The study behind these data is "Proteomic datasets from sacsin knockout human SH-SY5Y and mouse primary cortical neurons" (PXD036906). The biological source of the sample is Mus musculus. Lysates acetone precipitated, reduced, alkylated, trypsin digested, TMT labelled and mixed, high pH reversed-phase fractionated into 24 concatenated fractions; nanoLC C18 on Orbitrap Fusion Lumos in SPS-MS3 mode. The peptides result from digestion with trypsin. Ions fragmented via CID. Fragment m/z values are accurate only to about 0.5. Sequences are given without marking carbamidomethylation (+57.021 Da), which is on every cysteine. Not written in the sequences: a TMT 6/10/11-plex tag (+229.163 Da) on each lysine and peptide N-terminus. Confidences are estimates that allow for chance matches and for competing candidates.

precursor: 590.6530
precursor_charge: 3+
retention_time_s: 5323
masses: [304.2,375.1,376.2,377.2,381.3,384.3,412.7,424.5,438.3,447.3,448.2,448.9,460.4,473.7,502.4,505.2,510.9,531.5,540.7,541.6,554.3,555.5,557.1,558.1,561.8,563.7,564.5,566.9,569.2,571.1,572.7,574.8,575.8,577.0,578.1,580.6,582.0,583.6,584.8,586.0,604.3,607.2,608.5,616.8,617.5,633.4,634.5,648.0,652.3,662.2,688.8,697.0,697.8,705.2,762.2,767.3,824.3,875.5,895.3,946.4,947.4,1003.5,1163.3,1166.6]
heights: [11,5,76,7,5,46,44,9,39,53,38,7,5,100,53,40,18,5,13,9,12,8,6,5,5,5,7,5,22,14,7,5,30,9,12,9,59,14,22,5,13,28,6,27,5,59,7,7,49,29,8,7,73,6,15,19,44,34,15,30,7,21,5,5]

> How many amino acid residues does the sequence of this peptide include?
A total of 13 residues.

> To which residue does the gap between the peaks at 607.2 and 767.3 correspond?
Spacing 160.1 -> cysteine (C) with carbamidomethylation, residue mass 160.0.

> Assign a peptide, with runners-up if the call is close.
1. SFLAGGIAGCCAK [99%]

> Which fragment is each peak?
y3++ (304.2); y1+ (376.2); y1+ 13C (377.2); y4++ (384.3); y5++ (412.7); b7++ (438.3); y2+ (447.3); b8++ (473.7); b9++ (502.4); y7++ (505.2); y9++ (561.8); b10++ (582.0); parent-H2O+++ (584.8); y3+ (607.2); b11++ (662.2); b12-H2O++ (688.8); b12++ (697.8); b5+ (705.2); y4+ (767.3); y5+ (824.3); b7+ (875.5); y6+ (895.3); b8+ (946.4); b8+ 13C (947.4); b9+ (1003.5)

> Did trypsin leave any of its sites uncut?
Missed sites: 0.

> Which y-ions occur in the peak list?
y1, y2, y3, y4, y5, y6, y7 and y9.

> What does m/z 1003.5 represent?
It is b9+ at m/z 1003.5: the first 9 residues (SFLAGGIAG), charge 1+.